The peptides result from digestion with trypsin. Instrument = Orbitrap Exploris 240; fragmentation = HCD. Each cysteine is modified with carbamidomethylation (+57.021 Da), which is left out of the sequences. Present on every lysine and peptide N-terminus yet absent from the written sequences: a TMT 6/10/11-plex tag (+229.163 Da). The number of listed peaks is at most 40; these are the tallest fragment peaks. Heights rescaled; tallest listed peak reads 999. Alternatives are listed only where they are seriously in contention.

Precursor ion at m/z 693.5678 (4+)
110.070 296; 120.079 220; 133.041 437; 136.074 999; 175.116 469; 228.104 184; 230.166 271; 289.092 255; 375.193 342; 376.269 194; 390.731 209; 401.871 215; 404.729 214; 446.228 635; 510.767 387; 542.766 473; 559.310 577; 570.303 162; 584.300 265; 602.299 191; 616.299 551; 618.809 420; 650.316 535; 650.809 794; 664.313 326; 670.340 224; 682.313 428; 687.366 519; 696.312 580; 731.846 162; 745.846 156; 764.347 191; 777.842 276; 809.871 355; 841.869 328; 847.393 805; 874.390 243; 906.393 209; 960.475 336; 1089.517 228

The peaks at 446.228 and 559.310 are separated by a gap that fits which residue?
The residue mass of leucine or isoleucine (L/I) is 113.084, which matches the gap of 113.082.

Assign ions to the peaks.
175.116 y1; 375.193 y3; 446.228 y4; 559.310 y5; 687.366 y6; 847.393 y7; 960.475 y8; 1089.517 y9; 404.729 b5++; 542.766 b7++; 616.299 b8++; 696.312 b9++; 777.842 b10++; 841.869 b11++; 906.393 b12++; 670.340 y6-NH3; 682.313 y11-NH3++; 289.092 int(CQ); 110.070 immonium H; 120.079 immonium F; 133.041 immonium C(cam); 136.074 immonium Y; 230.166 cleaved tag

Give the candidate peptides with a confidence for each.
DRVAHM(ox)EFCYQELCQLAAER (99%)

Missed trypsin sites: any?
Yes, 1; the enzyme did not cut after R2.

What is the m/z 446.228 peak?
The signal at m/z 446.228 corresponds to y4, namely the last 4 residues (AAER), charge 1+.

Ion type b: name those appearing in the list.
b5, b7, b8, b9, b10, b11 and b12.

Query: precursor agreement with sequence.
The m/z calculates to 693.5780, so the error is -14.7 ppm.